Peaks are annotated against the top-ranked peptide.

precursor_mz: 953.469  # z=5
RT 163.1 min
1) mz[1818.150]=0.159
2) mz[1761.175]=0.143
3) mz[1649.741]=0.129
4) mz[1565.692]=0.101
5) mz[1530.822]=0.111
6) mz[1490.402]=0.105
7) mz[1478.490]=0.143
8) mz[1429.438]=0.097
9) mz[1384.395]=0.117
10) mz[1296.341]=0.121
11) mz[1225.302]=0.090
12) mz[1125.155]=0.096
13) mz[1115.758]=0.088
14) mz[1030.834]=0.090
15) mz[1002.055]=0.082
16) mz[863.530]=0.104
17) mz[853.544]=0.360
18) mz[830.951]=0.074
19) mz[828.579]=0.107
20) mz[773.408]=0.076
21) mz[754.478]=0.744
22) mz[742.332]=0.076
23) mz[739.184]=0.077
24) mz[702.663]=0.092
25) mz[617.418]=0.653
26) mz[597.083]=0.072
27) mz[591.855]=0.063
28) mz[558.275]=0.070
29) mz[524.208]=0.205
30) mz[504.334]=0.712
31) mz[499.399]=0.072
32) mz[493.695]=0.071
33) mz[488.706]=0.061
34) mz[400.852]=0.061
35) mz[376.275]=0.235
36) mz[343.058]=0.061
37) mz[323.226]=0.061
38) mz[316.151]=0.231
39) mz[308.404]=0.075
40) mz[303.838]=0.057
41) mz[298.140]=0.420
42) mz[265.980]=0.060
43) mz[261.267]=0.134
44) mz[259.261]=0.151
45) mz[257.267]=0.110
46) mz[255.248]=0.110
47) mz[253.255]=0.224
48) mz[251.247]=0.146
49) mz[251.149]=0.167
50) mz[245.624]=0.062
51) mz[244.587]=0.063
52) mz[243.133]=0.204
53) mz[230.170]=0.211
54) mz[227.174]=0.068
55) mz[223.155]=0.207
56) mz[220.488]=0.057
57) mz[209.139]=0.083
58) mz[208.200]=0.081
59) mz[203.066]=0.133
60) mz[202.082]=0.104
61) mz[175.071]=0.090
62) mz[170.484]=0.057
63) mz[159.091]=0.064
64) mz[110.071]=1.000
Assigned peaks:
110.071: immonium H
175.071: a2+
202.082: int. SN
203.066: b2+
223.155: int. LH-CO
227.174: int. IL
230.170: tag ion
243.133: int. LE
251.149: int. LH
298.140: b3-H2O+
316.151: b3+
376.275: y1+
504.334: y2+
558.275: b5+
591.855: y8++
617.418: y3+
754.478: y4+
853.544: y5+
Peptide matches:
* DSILEMALHVNDHDEMIIHADAEHLELGC[Carbamidomethyl]ASNSEIVHLQK[TMT6plex] [60%]
* something unlisted [40%]
Neutral mass: 4762.309 Da

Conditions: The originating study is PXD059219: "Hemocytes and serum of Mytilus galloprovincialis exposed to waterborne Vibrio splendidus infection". The biological source of the sample is Mytilus galloprovincialis. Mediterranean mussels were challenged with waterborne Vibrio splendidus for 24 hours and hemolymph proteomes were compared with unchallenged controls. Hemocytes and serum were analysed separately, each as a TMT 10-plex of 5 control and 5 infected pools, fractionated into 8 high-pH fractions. The proteins had been digested by trypsin. Acquisition was done on LTQ Orbitrap Elite.